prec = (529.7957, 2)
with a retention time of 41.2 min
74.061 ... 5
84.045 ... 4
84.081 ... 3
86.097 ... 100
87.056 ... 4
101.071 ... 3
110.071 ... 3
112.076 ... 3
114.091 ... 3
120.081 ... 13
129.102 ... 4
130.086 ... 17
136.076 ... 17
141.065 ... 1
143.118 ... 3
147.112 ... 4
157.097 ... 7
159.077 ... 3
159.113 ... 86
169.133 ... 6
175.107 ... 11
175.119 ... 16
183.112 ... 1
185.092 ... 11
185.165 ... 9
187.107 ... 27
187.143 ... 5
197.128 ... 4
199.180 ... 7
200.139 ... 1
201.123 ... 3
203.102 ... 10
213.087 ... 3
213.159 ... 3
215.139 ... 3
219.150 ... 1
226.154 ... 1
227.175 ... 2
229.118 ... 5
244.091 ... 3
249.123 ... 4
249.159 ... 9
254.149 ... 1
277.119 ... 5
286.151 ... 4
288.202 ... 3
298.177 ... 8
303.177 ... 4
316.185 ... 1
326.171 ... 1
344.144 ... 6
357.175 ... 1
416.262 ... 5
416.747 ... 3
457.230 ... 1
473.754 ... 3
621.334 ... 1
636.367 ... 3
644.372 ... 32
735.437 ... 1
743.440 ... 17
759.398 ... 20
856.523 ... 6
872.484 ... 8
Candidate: SVIDDLLQR
Probability: 0.99
Modifications: none
Elemental formula: C45H79N13O16
Calculated monoisotopic mass: 1057.5768 Da
Precursor mass error: +0.1 ppm
Explained intensity: 61%
Bonds covered: 6 of 8
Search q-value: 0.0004
Residues the ladder does not order: S1-V2, D5-L6
Fragment ions: [(175.119, "y(1) +R"), (303.177, "y(2) +Q"), (416.262, "y(3) +L"), (644.372, "y(5) +DL"), (759.398, "y(6) +D"), (872.484, "y(7) +I"), (187.107, "b(2) +SV"), (286.151, "y(2)-17"), (159.113, "a(2)"), (185.165, "VI-28 internal"), (199.180, "LL-28 internal"), (201.123, "ID-28 internal"), (213.159, "VI internal"), (227.175, "LL internal"), (229.118, "ID internal"), (344.144, "IDD internal"), (457.230, "IDDL internal"), (84.045, "immonium Q-17"), (86.097, "immonium L/I"), (101.071, "immonium Q")]

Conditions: Enzyme used for proteolysis: trypsin. MS/MS acquired on Q Exactive.